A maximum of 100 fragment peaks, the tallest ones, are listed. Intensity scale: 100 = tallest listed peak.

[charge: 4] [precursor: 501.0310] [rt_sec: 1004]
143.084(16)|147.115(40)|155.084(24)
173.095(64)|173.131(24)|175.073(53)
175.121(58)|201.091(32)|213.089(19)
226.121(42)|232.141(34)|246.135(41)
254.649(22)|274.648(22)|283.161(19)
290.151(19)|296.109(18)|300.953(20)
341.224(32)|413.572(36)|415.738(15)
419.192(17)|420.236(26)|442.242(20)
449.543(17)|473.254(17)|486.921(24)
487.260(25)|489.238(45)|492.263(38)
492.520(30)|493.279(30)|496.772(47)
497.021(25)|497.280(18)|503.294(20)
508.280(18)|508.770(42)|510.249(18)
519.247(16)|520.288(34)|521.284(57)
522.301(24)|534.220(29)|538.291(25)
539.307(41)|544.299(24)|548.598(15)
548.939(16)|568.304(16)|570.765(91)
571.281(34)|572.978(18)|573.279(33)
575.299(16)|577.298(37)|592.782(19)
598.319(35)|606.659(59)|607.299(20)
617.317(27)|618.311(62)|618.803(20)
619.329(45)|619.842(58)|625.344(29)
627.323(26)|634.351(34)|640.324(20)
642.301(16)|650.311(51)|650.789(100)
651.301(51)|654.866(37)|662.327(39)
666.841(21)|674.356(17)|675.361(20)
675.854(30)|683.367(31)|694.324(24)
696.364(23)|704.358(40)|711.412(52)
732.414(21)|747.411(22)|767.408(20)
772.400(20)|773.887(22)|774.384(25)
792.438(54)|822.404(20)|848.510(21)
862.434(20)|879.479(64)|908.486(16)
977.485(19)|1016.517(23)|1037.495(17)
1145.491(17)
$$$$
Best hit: KIEHGALVHHSGTITC[+57.0215]LK (prob. 99%)
Modified residues: carbamidomethylation on C16
Formula: C87H145N27O25S
Theoretical neutral mass: 2000.0626 Da
Backbone bonds with an ion: 12 of 17
Source protein: p21-activated protein kinase-interacting protein 1 (PAK1IP1, Q9NWT1)
Residues: 72-89
Observed mass: 2000.095 Da
Residues whose order the peaks leave open: K1-E3, L7-V8, G12-T13, C16-L17
What each peak is:
mz,ion
879.48,y8
618.31,y11-NH3²⁺
521.28,y4
792.44,y7
496.77,parent-NH3⁴⁺
619.33,b6-NH3
508.77,y9²⁺
246.14,b4-NH3²⁺
147.12,y1
577.30,y10²⁺
634.35,y5
341.22,int. GALV
683.37,y12²⁺
493.28,b9²⁺
675.85,b13-NH3²⁺
420.24,y3
497.02,parent-NH3⁴⁺ 13C
544.30,y15³⁺
1016.52,y9
274.65,b5-NH3²⁺
254.65,b4²⁺
747.41,y14²⁺
848.51,b8
732.41,b7-NH3
862.43,y8-NH3
675.36,b13-H2O²⁺
283.16,b5²⁺
508.28,b4
674.36,y12-H2O²⁺
568.30,y10-H2O²⁺

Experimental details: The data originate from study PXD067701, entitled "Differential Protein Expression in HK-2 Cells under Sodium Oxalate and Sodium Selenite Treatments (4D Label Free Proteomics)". Biological source: Homo sapiens. Recorded for this sample: strain: HK-2; material: cells; treatment: sodium oxalate. The digesting enzyme was trypsin. Fragmentation: HCD; instrument: Q Exactive.